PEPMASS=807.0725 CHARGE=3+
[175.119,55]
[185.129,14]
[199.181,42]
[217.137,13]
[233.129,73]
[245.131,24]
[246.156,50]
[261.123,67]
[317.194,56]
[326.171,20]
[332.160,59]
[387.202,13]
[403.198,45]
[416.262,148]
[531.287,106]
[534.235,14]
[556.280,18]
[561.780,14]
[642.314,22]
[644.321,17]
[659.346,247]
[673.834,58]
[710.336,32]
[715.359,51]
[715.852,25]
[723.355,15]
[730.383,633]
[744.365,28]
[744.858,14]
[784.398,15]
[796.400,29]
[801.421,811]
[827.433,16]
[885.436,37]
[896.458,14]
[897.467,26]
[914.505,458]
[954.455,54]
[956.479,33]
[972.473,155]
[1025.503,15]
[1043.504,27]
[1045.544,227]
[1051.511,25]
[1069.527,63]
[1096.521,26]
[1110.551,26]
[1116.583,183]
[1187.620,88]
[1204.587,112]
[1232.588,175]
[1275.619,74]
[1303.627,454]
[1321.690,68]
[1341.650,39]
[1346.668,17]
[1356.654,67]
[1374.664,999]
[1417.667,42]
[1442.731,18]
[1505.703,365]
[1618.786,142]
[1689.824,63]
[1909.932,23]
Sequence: VKADRDEASPYAAMLAAQDVAAR
How sure: confident, 99%
Formula: C102H167N31O35S
Cleavages seen: 16 of 22
Order taken from the database: V1-K2, A3-A8
Ion assignments:
| m/z | ion |
|---|---|
| 175.119 | y1 |
| 185.129 | int LA |
| 217.137 | int ML-CO |
| 233.129 | int PY-CO |
| 245.131 | int ML |
| 246.156 | y2 |
| 261.123 | int PY |
| 317.194 | y3 |
| 332.160 | int PYA |
| 403.198 | int PYAA |
| 416.262 | y4 |
| 531.287 | y5 |
| 534.235 | int PYAAM |
| 642.314 | y6-NH3 |
| 659.346 | y6 |
| 715.359 | y14-H2O(2+) |
| 715.852 | y14-NH3(2+) |
| 730.383 | y7 |
| 784.398 | y8-NH3 |
| 796.400 | b7-H2O |
| 801.421 | y8 |
| 885.436 | b8 |
| 914.505 | y9 |
| 954.455 | b9-H2O |
| 972.473 | b9 |
| 1043.504 | b20-NH3(2+) |
| 1045.544 | y10 |
| 1051.511 | b10-H2O |
| 1069.527 | b10 |
| 1096.521 | y21(2+) |
| 1116.583 | y11 |
| 1187.620 | y12 |
| 1204.587 | a11 |
| 1232.588 | b11 |
| 1303.627 | b12 |
| 1346.668 | a13 |
| 1356.654 | b13-H2O |
| 1374.664 | b13 |
| 1505.703 | b14 |
| 1618.786 | b15 |
| 1689.824 | b16 |

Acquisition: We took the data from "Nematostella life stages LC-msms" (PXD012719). Sample organism: Nematostella vectensis. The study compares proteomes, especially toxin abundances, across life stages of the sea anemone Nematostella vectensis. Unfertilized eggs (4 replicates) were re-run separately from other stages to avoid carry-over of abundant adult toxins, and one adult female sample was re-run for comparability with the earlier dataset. Eggs dejellied with cysteine; lysis in 8 M urea/ammonium bicarbonate, DTT/iodoacetamide, trypsin digestion, C18 StageTip desalting; nanoUHPLC 180-min gradient on 50 cm PepMap C18, Q Exactive Plus, data-dependent top-15 HCD. Proteins were proteolysed with trypsin. Processing: isotope clusters collapsed and converted to charge 1; other peaks left as measured.